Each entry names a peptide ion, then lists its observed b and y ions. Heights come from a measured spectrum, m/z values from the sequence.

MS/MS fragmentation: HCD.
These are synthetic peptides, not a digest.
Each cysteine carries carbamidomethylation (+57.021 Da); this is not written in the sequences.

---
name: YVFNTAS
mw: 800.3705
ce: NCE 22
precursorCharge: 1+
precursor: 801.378
masses: [625.298, 696.335, 539.246, 524.250, 392.178, 263.139, 410.207]
heights: [100, 89, 78, 33, 27, 19, 16]
ann: ["b5", "b6", "y5", "b4", "y4", "b2", "b3"]

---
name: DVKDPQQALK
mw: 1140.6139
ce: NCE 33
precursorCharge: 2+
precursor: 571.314
masses: [684.404, 799.431, 464.267, 927.526, 458.225, 147.113, 513.801, 260.197, 343.198, 459.293, 215.103, 331.234, 882.432, 406.201, 683.336, 342.706, 587.351, 342.172, 441.719, 811.394, 995.516]
heights: [100, 49, 41, 23, 22, 12, 12, 7, 7, 7, 6, 6, 6, 4, 4, 3, 3, 2, 2, 2, 2]
ann: ["y6", "y7", "y8^2", "y8", "b4", "y1", "y9^2", "y2", "b3", "y4", "b2", "y3", "b8", "b7^2", "b6", "y6^2", "y5", "b6^2", "b8^2", "b7", "b9"]

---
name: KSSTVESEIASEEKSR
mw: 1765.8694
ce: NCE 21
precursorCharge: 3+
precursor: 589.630
masses: [819.894, 776.378, 735.363, 806.400, 848.400, 368.185, 568.283, 460.246, 961.484, 403.704, 481.245, 519.289, 648.331, 682.339, 732.862, 195.627, 516.764, 632.804, 1032.521, 216.134, 260.148, 262.151, 390.246, 424.703, 503.282, 632.325, 919.484, 560.280, 624.801, 753.370]
heights: [100, 23, 16, 15, 14, 9, 8, 7, 7, 6, 5, 5, 5, 5, 5, 4, 4, 4, 4, 3, 3, 3, 3, 3, 3, 3, 3, 2, 2, 2]
ann: ["y15^2", "y14^2", "y6", "y7", "b8", "y6^2", "y10^2", "y8^2", "b9", "y7^2", "b9^2", "y4", "y5", "y12^2", "y13^2", "y3^2", "b10^2", "y11^2", "b10", "b2", "y4^2", "y2", "y3", "b8^2", "b5", "b6", "y8", "b11^2", "b12^2", "b14^2"]

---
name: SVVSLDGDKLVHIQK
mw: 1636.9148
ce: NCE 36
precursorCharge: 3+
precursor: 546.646
masses: [187.108, 676.880, 525.314, 726.414, 275.171, 388.255, 519.309, 576.822, 633.364, 737.467, 1152.637, 147.113, 624.383, 1037.610, 865.562, 286.176, 980.589, 1265.721, 433.285]
heights: [100, 53, 32, 32, 24, 21, 18, 18, 18, 18, 18, 16, 16, 16, 11, 5, 5, 5, 3]
ann: ["b2", "y12^2", "y4", "y13^2", "y2", "y3", "y9^2", "y10^2", "y11^2", "y6", "y10", "y1", "y5", "y9", "y7", "b3", "y8", "y11", "y7^2"]

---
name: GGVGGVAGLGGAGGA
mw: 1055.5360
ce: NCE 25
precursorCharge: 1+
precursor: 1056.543
masses: [559.283, 630.321, 668.373, 853.453, 725.394, 843.432, 967.496, 910.474, 782.416, 389.178, 502.262, 555.289, 498.267, 427.230, 786.410, 729.389, 332.156]
heights: [100, 91, 83, 72, 36, 33, 30, 29, 26, 24, 23, 19, 18, 15, 15, 14, 8]
ann: ["y8", "y9", "b9", "b12", "b10", "y12", "b14", "b13", "b11", "y6", "y7", "b8", "b7", "b6", "y11", "y10", "y5"]

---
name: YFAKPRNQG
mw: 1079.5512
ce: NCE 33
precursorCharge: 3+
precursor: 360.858
masses: [571.295, 699.390, 350.198, 770.427, 474.242]
heights: [100, 16, 9, 9, 3]
ann: ["y5", "y6", "y6^2", "y7", "y4"]

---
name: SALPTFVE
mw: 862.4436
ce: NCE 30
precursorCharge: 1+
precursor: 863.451
masses: [592.298, 272.160, 394.197, 148.060, 617.329, 705.382, 470.261, 159.076, 495.245]
heights: [100, 14, 14, 13, 13, 9, 6, 5, 5]
ann: ["y5", "b3", "y3", "y1", "b6", "y6", "b5", "b2", "y4"]

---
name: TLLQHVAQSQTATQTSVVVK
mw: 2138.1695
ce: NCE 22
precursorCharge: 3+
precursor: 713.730
masses: [861.504, 604.325, 1033.589, 932.541, 553.801, 632.398, 760.456, 963.026, 690.367, 891.505, 215.139, 639.844, 147.113, 345.250, 431.256, 446.256, 531.350, 947.505, 1106.595, 897.971, 754.397, 763.446, 978.537, 997.039, 246.181, 581.327, 804.921, 624.843, 489.772, 692.409, 466.774, 517.298, 688.873]
heights: [100, 72, 70, 62, 50, 40, 36, 31, 30, 30, 20, 19, 18, 17, 17, 17, 16, 16, 16, 15, 14, 14, 8, 8, 7, 7, 7, 6, 5, 5, 4, 4, 4]
ann: ["y8", "b11^2", "y10", "y9", "b10^2", "y6", "y7", "y18^2", "b13^2", "b8", "b2", "b12^2", "y1", "y3", "y8^2", "b8^2", "y5", "b18^2", "b10", "b17^2", "b14^2", "b7", "b9", "b19^2", "y2", "y11^2", "b15^2", "y12^2", "b9^2", "b6", "y9^2", "y10^2", "y13^2"]

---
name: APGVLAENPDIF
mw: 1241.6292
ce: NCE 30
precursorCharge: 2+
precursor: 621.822
masses: [964.473, 166.086, 752.394, 638.351, 438.271, 279.170, 509.308, 325.187, 1077.557, 491.250, 169.097, 226.119, 849.446]
heights: [100, 62, 60, 24, 17, 16, 11, 9, 8, 6, 3, 2, 2]
ann: ["b10", "y1", "b8", "b7", "b5", "y2", "b6", "b4", "b11", "y4", "b2", "b3", "b9"]

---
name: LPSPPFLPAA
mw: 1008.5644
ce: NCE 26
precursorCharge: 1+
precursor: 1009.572
masses: [752.434, 712.403, 639.350, 799.435, 920.524, 258.145, 896.488, 371.229, 395.229, 615.350, 211.144, 849.487]
heights: [100, 73, 23, 7, 7, 5, 5, 3, 3, 3, 2, 2]
ann: ["b7", "y7", "b6", "y8", "b9", "y3", "y9", "y4", "b4", "y6", "b2", "b8"]

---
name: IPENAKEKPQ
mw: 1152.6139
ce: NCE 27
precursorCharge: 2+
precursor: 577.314
masses: [520.772, 244.129, 943.484, 910.499, 147.076, 472.246, 814.442, 211.144, 629.362, 1040.537, 407.725, 501.267, 504.280, 700.399, 340.187, 372.224, 525.267, 653.362, 782.404]
heights: [100, 14, 8, 7, 6, 6, 5, 4, 4, 4, 3, 3, 3, 3, 2, 2, 2, 2, 2]
ann: ["y9^2", "y2", "y8", "b8", "y1", "y8^2", "y7", "b2", "y5", "y9", "y7^2", "y4", "b9^2", "y6", "b3", "y3", "b5", "b6", "b7"]

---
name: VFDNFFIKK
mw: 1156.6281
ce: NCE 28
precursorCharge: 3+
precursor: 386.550
masses: [275.208, 535.360, 911.499, 682.429, 147.113, 796.472, 388.292, 529.787, 456.253, 247.144, 398.739, 362.171, 476.214, 341.718, 623.282]
heights: [100, 77, 63, 60, 59, 58, 53, 37, 36, 18, 15, 8, 8, 4, 3]
ann: ["y2", "y4", "y7", "y5", "y1", "y6", "y3", "y8^2", "y7^2", "b2", "y6^2", "b3", "b4", "y5^2", "b5"]

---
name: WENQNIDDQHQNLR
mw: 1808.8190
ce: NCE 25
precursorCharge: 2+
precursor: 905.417
masses: [747.856, 1025.476, 1252.603, 795.422, 910.449, 1138.560, 530.305, 667.363, 812.377, 402.246, 175.119, 316.129, 690.834, 785.358, 672.274, 818.361, 1015.412, 1380.661, 558.231, 1494.704, 1280.529, 1408.588, 1635.715, 288.203, 900.385]
heights: [100, 80, 34, 32, 31, 27, 23, 22, 21, 19, 17, 14, 14, 14, 13, 13, 13, 13, 12, 12, 11, 11, 11, 4, 4]
ann: ["y12^2", "y8", "y10", "y6", "y7", "y9", "y4", "y5", "y13^2", "y3", "y1", "b2", "y11^2", "b6", "b5", "b13^2", "b8", "y11", "b4", "y12", "b10", "b11", "b13", "y2", "b7"]